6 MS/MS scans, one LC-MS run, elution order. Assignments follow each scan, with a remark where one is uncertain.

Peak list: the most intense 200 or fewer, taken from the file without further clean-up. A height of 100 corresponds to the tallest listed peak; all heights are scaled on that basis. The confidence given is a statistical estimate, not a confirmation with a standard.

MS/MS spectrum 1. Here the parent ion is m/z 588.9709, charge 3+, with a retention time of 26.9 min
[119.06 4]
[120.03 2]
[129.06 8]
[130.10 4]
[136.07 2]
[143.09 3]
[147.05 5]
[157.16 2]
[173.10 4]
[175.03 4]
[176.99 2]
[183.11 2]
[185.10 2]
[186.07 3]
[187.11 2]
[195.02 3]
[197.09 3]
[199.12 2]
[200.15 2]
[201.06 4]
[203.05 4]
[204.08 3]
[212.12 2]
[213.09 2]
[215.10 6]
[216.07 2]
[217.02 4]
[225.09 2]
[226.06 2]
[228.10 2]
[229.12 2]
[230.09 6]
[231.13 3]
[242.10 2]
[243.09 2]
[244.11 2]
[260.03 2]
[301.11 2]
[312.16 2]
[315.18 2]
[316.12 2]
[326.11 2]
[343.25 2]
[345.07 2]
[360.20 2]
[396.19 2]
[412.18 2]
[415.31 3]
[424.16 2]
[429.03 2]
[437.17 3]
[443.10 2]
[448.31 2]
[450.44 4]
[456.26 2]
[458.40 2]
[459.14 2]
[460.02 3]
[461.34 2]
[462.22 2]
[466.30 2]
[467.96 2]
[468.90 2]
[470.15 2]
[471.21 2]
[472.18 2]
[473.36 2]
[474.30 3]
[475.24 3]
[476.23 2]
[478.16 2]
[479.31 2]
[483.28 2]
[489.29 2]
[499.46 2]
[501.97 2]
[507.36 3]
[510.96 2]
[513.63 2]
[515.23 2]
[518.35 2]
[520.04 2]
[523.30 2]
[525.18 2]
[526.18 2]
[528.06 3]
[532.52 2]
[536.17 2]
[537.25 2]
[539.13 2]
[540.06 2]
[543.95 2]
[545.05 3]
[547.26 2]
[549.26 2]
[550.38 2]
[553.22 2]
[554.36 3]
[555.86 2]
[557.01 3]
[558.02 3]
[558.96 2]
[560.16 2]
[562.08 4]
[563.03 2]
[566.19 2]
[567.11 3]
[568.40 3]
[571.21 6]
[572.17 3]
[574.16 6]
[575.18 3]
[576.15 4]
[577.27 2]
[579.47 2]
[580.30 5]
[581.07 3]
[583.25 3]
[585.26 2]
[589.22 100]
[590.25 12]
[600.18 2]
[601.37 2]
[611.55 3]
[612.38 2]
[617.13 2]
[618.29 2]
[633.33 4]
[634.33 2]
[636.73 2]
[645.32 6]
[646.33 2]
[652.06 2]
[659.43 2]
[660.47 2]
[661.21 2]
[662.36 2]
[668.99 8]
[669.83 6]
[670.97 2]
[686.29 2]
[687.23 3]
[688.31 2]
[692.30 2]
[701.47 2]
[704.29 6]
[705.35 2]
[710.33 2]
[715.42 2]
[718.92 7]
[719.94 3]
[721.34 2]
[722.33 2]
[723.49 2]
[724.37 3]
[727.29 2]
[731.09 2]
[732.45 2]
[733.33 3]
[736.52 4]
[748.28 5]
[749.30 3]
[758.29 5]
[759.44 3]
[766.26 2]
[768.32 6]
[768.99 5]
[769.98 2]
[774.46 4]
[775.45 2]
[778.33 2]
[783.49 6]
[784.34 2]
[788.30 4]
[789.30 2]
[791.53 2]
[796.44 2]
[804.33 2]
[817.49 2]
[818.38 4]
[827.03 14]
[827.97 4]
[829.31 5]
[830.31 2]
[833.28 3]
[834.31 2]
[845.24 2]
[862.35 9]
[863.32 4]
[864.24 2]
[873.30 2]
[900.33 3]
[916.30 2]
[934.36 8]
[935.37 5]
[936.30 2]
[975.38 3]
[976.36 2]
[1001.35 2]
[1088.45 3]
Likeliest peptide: TQAQTM[Oxidation]STAALAVD[Carbamidomethyl]RK
Assignment confidence: 0.60
Matched peaks:
129.06: y1-H2O
147.05: y1
230.09: b2
429.03: b4
574.16: y4
645.32: y5
646.33: y5 iso1
668.99: y12(2+)
758.29: y6
759.44: y6 iso1
768.32: y14(2+)
829.31: y7
830.31: y7 iso1
900.33: y8
1088.45: y10

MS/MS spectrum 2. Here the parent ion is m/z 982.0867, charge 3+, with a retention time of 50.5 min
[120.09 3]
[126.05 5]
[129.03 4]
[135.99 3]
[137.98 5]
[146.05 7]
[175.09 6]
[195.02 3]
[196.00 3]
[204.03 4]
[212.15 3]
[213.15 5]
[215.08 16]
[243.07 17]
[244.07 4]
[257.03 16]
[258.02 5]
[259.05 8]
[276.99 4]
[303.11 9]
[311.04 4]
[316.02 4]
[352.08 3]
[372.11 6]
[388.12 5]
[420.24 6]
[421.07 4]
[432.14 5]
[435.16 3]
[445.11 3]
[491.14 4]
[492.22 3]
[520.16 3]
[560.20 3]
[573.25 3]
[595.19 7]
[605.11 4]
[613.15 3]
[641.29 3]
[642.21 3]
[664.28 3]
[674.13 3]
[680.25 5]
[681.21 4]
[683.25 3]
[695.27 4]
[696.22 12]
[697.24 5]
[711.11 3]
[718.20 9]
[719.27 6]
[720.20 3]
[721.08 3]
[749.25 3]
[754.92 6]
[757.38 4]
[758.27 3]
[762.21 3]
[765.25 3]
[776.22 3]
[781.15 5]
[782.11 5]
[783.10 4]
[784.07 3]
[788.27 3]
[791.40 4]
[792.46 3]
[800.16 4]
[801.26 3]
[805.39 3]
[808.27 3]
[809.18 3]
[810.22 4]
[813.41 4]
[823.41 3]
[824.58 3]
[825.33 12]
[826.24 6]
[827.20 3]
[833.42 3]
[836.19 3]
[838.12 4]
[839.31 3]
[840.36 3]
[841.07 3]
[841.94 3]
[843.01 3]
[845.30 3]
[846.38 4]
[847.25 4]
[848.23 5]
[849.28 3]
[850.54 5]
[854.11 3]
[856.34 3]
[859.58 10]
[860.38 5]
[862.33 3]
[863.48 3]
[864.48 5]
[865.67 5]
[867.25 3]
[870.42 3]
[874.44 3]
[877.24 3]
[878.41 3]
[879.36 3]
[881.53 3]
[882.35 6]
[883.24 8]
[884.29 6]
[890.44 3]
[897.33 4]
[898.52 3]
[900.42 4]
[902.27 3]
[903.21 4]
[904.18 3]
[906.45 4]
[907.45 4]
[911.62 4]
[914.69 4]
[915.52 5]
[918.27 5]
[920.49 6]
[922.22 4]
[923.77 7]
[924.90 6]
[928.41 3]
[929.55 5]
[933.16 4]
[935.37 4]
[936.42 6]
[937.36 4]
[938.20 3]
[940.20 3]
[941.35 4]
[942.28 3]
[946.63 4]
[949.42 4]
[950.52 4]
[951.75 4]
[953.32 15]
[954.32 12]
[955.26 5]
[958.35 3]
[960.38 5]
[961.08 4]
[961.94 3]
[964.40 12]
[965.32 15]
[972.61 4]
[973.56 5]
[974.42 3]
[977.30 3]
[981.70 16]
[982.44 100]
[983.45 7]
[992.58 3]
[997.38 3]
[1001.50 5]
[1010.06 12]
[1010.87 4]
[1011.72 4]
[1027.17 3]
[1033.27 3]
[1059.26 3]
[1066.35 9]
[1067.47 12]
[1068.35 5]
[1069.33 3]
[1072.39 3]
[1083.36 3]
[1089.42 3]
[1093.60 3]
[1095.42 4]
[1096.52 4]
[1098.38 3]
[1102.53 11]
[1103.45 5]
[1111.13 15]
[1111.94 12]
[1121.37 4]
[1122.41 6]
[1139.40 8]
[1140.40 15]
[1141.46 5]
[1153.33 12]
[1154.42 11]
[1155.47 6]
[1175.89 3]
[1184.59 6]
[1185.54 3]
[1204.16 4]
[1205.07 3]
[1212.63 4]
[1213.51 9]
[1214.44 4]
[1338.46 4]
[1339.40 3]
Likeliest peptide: LEEM[Oxidation]GFSDGDEHNQGQSLQETYEQR picked at isotope +1
Assignment confidence: 0.99
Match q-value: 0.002
Organism: Exaiptasia diaphana
Order not fixed by the main ion series: L1-E2, G9-D10, H12-Q14, G15-Q16
Matched peaks:
120.09: Imm-F
135.99: Imm-Y
175.09: y1
215.08: a2
243.07: b2
303.11: y2
372.11: b3
432.14: y3
595.19: y4
696.22: y5
697.24: y5 iso1
810.22: b7
825.33: y6
826.24: y6 iso1
859.58: y14(2+)
923.77: y15(2+)
935.37: y7-H2O
953.32: y7
1010.06: y17(2+)
1066.35: y8
1067.47: y18(2+)
1111.13: y19(2+)
1153.33: y9
1154.42: y9 iso1
1184.59: y20(2+)
1213.51: y21(2+)
1338.46: y11
1339.40: y11 iso1

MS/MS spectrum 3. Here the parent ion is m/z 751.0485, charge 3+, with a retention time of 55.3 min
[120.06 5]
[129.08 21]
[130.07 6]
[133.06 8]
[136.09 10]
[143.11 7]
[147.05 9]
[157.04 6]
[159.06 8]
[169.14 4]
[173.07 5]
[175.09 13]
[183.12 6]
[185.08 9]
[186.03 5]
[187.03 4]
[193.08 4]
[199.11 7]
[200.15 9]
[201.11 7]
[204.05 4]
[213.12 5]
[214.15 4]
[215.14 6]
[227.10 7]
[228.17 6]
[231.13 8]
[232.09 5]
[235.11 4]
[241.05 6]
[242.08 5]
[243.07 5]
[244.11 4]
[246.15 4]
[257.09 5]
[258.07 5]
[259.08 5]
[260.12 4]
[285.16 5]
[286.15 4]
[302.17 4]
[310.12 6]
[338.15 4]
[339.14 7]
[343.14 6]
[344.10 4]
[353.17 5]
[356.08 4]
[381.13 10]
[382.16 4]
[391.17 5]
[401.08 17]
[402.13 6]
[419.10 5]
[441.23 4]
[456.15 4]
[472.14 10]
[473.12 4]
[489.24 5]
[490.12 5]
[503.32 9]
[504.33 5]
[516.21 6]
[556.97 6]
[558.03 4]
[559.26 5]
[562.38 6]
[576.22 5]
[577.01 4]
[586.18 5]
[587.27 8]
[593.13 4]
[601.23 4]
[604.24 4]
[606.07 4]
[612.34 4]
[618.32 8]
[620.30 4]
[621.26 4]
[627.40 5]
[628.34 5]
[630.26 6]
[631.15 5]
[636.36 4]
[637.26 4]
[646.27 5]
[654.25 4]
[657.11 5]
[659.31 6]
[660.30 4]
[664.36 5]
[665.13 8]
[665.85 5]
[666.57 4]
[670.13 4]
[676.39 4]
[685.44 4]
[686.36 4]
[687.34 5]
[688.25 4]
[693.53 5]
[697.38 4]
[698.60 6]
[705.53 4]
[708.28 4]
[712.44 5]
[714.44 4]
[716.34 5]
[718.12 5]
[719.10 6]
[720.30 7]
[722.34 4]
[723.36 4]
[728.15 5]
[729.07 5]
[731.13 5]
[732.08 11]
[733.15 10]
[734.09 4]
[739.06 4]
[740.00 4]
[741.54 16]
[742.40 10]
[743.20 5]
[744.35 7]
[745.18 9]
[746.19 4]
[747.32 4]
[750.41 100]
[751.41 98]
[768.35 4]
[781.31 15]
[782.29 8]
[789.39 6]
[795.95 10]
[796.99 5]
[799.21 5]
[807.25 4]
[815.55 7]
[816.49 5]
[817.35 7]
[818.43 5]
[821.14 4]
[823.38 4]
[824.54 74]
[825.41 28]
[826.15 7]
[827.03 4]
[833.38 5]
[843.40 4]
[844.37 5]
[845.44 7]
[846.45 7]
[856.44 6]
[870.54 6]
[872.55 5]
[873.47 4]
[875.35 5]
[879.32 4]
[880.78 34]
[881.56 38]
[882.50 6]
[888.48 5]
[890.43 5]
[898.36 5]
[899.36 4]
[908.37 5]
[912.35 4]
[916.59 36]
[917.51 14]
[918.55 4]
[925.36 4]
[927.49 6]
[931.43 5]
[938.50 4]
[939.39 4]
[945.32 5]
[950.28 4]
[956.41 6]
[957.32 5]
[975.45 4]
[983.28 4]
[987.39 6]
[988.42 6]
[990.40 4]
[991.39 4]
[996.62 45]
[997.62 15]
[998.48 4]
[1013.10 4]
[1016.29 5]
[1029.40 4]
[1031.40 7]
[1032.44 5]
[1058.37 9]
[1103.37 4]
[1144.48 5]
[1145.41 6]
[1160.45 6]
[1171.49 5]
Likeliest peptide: EEC[Carbamidomethyl]ALGERPLSQVYDTVKR picked at isotope +1
Assignment confidence: 0.99
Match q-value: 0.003
Organism: Exaiptasia diaphana
Order not fixed by the main ion series: P9-V13, T16-K18
Matched peaks:
136.09: Imm-Y
175.09: y1
231.13: a2
401.08: b3-H2O
419.10: b3
472.14: b4-H2O
473.12: b4-H2O iso1
490.12: b4
503.32: y4
618.32: y5
781.31: y6
782.29: y6 iso1
789.39: b7
795.95: y13(2+)
817.35: b14(2+)
824.54: y14(2+)
880.78: y15(2+) or y7
916.59: y16(2+)
945.32: b8
996.62: y17(2+)

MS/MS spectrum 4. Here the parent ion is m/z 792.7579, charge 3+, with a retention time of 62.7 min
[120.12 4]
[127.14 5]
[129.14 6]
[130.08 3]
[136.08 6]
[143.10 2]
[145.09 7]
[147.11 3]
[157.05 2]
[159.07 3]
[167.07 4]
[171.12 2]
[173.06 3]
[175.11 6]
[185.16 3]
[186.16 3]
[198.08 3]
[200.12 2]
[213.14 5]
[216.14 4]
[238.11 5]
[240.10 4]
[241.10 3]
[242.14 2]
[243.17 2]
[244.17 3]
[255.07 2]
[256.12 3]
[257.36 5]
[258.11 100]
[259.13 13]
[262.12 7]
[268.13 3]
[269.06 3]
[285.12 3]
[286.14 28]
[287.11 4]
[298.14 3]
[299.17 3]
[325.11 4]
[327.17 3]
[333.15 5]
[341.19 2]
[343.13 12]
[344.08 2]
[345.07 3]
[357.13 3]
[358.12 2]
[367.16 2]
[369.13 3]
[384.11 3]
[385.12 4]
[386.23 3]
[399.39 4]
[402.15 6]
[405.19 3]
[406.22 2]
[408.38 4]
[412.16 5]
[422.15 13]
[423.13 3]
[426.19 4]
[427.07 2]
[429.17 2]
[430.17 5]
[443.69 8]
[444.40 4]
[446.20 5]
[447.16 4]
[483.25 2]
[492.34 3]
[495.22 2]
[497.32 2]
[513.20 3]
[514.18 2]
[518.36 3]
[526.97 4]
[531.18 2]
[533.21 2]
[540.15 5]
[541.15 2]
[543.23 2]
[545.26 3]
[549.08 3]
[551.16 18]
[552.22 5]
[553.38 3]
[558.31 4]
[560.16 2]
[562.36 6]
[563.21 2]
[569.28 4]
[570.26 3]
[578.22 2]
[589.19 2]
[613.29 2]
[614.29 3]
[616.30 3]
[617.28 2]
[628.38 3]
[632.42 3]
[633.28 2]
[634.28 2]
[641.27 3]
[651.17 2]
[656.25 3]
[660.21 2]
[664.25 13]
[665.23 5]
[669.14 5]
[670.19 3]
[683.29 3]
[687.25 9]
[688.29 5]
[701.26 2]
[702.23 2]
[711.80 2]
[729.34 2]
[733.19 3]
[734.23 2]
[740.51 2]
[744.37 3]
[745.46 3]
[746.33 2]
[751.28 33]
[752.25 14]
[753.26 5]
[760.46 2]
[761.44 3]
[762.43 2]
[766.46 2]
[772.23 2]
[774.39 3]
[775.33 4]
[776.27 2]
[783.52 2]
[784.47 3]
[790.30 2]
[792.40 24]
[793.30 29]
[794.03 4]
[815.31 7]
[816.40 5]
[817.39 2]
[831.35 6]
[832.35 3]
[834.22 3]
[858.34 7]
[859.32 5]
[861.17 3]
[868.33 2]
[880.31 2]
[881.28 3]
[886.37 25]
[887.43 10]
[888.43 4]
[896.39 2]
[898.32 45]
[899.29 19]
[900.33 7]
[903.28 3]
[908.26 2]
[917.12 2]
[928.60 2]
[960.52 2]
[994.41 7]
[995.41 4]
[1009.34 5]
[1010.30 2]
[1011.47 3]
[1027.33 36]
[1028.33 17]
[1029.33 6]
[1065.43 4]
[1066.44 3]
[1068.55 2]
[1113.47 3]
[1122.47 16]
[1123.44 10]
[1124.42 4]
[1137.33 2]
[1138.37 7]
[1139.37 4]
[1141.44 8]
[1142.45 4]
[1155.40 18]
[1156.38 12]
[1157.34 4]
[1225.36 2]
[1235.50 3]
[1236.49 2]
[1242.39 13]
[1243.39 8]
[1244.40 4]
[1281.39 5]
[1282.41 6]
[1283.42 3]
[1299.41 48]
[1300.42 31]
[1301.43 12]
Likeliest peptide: [Carbamidomethyl]-RIVSTSNAPSAIGAYSQAVIADK
Assignment confidence: 0.40
Matched peaks:
136.08: Imm-Y
147.11: y1
262.12: y2
327.17: b2
333.15: y3
426.19: b3
443.69: b8(2+)
614.29: b5
886.37: b8
887.43: b8 iso1
1122.47: y11
1123.44: y11 iso1
1141.44: b11
1142.45: b11 iso1

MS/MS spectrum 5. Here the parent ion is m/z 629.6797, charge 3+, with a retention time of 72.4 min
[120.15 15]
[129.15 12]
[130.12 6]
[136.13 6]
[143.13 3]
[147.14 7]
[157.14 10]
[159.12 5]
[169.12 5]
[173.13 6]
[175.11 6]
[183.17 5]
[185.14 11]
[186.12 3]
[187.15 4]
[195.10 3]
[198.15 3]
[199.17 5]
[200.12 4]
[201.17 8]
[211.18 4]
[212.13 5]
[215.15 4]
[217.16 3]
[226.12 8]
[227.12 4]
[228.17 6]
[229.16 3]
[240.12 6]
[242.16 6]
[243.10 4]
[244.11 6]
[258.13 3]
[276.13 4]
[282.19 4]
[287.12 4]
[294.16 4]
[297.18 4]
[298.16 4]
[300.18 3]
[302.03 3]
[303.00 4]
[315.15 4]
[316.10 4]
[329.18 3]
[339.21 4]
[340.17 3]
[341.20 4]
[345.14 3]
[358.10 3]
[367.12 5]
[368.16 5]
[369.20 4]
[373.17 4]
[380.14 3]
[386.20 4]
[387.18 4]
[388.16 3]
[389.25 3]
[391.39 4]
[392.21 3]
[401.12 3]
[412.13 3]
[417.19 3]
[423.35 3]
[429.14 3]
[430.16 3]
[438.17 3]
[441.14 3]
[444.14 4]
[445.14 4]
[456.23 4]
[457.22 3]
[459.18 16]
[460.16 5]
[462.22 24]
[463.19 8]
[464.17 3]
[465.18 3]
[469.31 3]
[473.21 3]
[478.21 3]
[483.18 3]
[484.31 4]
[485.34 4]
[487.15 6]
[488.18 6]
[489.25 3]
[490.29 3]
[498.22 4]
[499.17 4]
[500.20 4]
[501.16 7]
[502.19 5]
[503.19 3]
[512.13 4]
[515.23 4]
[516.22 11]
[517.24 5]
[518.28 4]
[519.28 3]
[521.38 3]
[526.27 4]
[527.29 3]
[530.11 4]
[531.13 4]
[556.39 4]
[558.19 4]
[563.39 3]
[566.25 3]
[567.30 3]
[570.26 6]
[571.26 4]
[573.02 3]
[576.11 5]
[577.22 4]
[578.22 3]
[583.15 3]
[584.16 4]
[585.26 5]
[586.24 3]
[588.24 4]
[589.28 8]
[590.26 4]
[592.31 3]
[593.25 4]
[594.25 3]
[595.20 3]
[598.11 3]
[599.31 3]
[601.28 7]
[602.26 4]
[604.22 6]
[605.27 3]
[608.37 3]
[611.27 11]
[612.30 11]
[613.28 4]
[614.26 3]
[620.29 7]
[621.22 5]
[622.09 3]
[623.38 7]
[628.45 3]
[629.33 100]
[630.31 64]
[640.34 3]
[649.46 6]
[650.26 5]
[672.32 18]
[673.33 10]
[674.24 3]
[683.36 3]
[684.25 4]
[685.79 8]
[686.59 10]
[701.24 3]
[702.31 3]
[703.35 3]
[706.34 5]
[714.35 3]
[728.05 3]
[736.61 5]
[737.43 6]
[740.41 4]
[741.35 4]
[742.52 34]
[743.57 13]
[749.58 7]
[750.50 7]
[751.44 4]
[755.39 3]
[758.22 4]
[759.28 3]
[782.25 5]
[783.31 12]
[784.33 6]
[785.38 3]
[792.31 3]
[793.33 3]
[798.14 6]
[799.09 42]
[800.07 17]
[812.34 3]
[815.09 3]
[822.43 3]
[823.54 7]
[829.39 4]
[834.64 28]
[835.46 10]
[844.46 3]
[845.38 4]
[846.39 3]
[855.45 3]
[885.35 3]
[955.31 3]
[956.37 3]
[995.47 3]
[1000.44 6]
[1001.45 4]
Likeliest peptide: INSAPQFQSIQPIPAFK picked at isotope +1
Assignment confidence: 0.99
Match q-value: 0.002
Organism: Exaiptasia diaphana
Order not fixed by the main ion series: I1-N2, S9-Q11, P12-I13, P14-A15
Matched peaks:
120.15: Imm-F
147.14: y1
228.17: b2
294.16: y2
315.15: b3
386.20: b4
462.22: y4
463.19: y4 iso1
483.18: b5
611.27: b6
672.32: y6
673.33: y6 iso1
758.22: b7
759.28: b7 iso1
1000.44: y9
1001.45: y9 iso1

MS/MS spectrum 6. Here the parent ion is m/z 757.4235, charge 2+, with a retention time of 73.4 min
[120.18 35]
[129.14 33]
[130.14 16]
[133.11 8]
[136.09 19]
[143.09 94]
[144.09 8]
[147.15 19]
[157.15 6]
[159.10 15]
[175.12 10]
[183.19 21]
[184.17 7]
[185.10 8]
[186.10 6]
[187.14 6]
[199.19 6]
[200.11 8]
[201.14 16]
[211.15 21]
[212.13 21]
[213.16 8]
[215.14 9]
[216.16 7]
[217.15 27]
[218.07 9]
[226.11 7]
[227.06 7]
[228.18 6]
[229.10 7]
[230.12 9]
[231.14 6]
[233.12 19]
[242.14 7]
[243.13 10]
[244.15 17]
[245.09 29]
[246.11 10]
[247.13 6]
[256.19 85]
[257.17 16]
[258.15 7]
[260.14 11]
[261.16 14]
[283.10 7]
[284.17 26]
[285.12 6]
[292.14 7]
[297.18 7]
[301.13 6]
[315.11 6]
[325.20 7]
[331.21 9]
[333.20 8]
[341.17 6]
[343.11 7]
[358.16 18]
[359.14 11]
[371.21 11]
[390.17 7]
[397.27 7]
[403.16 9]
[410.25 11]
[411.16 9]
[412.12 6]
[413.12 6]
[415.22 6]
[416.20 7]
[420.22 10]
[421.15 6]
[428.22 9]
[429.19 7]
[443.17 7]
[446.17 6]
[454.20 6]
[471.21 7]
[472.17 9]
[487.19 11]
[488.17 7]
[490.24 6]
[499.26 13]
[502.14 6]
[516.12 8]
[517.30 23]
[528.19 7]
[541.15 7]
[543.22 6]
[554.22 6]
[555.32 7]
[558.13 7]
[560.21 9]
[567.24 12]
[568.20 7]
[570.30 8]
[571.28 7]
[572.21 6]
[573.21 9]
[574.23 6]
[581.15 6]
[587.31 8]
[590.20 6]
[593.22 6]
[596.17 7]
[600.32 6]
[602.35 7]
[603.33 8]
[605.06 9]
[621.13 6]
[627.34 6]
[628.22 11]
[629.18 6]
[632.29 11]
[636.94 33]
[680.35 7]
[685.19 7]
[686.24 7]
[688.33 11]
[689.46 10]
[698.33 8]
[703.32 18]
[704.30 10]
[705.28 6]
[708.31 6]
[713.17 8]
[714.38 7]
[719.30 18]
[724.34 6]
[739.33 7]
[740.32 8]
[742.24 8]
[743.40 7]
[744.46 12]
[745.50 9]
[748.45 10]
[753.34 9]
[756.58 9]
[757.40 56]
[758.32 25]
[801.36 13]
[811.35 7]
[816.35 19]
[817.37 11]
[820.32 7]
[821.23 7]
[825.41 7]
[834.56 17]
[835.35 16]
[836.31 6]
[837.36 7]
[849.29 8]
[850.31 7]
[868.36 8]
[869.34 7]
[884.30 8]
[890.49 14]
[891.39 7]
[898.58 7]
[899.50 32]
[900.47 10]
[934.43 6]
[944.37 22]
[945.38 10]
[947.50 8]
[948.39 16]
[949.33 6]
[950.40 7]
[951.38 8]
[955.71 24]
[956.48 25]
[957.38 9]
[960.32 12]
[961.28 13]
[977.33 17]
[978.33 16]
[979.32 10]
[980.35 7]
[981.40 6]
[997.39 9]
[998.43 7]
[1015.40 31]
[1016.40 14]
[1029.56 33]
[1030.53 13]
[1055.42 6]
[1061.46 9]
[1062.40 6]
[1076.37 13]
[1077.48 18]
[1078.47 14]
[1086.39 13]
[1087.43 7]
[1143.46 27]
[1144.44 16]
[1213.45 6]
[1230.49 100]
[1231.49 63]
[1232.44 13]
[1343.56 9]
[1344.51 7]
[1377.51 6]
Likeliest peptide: [Carbamidomethyl]-IISGAAQLADALGTR
Assignment confidence: 0.85
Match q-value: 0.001
Organism: Exaiptasia diaphana
Order not fixed by the main ion series: G13-T14
Matched peaks:
143.09: a1
175.12: y1
256.19: a2
284.17: b2
333.20: y3
343.11: a3
371.21: b3
428.22: b4 or y4-H2O
446.17: y4
471.21: a5
517.30: y5
570.30: b6
632.29: y6
698.33: b7
703.32: y7
704.30: y7 iso1
748.45: p-H2O(2+)
811.35: b8
816.35: y8
817.37: y8 iso1
944.37: y9
945.38: y9 iso1
997.39: b10
1015.40: y10
1016.40: y10 iso1
1086.39: y11
1087.43: y11 iso1
1143.46: y12
1144.44: y12 iso1
1213.45: y13-NH3
1230.49: y13
1231.49: y13 iso1
1343.56: y14
1344.51: y14 iso1

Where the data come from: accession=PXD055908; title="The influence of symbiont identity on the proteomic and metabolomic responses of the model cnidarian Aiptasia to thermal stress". The sample under study is from Exaiptasia diaphana. Sample conditions: material: host tissue fraction (symbionts removed). Digestion: trypsin. Fragment spectra were generated by HCD and measured on Orbitrap Fusion Lumos. MS2 resolution: low (0.5 m/z tolerance).